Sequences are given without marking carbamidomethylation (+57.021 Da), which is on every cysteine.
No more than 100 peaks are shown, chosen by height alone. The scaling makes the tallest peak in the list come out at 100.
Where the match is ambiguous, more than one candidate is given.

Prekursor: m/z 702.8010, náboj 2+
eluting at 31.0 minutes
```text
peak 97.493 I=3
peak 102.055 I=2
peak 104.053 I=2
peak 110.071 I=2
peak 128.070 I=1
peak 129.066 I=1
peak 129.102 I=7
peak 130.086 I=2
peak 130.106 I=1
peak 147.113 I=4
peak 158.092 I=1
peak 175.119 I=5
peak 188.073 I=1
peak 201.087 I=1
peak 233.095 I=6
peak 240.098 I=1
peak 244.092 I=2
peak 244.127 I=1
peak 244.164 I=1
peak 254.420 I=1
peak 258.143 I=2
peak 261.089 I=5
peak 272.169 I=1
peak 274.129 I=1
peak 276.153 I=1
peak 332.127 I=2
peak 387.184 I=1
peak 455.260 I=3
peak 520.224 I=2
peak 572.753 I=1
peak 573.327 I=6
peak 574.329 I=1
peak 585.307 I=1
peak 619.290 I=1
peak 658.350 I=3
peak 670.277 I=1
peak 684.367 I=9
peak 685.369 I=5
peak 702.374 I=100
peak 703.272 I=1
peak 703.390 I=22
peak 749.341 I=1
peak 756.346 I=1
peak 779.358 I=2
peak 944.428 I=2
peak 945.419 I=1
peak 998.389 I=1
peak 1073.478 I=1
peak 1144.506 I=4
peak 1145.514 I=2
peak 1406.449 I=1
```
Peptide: MEAESTHVN(deam)EEK (firm)
Molecular formula: C56H89N15O25S | Calculated monoisotopic mass: 1403.5875 Da | Error: -0.0 ppm | Bond coverage: 8 of 11 | Stretches of unproven order: M1-E2, S5-T6, N9-E10
Fragment assignments: 102.055 imm. E, 104.053 imm. M, 110.071 imm. H, 129.102 y1-18, 130.086 y1-17, 130.106 y1-18 iso1, 147.113 y1, 201.087 internal EA, 233.095 a2, 258.143 y2-18, 261.089 b2, 276.153 y2, 332.127 b3, 387.184 y3-18, 520.224 y4, 572.753 y10^2+, 619.290 y5, 756.346 y6, 944.428 y8, 1073.478 y9, 1144.506 y10, 1145.514 y10 iso1

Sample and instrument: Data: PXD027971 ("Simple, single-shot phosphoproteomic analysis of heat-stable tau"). Species listed for the study: Macaca mulatta and Rattus norvegicus. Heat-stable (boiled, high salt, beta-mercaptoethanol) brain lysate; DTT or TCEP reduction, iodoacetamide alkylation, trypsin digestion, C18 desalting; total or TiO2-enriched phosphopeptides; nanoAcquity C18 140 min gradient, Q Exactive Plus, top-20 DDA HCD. Experimental condition: material: dorsolateral prefrontal cortex; time: 15.5 years of age; age group: young; extract: heat-stable fraction, total lysate (unenriched). The protein sample was treated with trypsin for digestion.